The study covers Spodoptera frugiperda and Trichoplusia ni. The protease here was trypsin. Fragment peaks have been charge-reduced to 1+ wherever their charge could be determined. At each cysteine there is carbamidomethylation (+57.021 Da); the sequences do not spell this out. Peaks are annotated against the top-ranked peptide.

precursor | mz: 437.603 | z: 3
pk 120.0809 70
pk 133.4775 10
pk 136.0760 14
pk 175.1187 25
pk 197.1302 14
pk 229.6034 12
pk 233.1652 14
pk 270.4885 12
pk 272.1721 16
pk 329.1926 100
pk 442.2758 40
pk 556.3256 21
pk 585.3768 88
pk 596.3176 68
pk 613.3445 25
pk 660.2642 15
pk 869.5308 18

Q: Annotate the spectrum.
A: 175.1187 [y1], 272.1721 [y2], 329.1926 [y3], 442.2758 [y4], 556.3256 [y5], 613.3445 [y6], 585.3768 [b5], 869.5308 [b8], 596.3176 [y6-NH3], 197.1302 [int. PV], 120.0809 [F immonium]

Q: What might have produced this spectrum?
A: KPVIFLGNLGPR (99%)